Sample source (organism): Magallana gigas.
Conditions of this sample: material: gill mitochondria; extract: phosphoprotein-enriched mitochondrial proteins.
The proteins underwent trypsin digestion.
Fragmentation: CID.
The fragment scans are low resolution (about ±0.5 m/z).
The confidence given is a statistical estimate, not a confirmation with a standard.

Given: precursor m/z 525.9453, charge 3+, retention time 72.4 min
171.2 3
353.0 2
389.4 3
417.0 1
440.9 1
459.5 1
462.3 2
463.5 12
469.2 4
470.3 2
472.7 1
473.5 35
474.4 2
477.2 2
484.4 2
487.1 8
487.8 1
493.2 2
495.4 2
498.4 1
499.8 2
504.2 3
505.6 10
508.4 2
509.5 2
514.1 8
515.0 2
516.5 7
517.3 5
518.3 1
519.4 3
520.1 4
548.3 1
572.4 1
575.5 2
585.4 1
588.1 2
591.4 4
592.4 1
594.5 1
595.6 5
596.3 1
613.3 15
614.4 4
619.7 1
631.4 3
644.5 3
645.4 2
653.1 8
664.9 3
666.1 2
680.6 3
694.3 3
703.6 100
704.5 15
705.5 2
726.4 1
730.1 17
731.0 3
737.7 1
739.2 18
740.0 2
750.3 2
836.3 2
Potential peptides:
  VATDEDLKLSDTLR | 99%
Modifications: none
Chemical formula: C66H114N18O26
Theoretical neutral mass: 1574.8152 Da
Precursor error: -0.7 ppm
Backbone bonds with an ion: 8 of 13
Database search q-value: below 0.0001
Measured neutral mass: 1574.814 Da
Order not shown by the fragments: E5-D6, L7-K8, S10-D11, T12-R14
Marked peaks: 171.2 -> b2, 389.4 -> y3, 463.5 -> y12-H2O+++, 473.5 -> y8++, 591.4 -> y5, 592.4 -> y5 M+1, 595.6 -> y10++, 613.3 -> b6-H2O, 614.4 -> b6-H2O M+1, 631.4 -> b6, 653.1 -> y11++, 703.6 -> y12++, 704.5 -> y6, 705.5 -> y6 M+1, 730.1 -> y13-H2O++, 739.2 -> y13++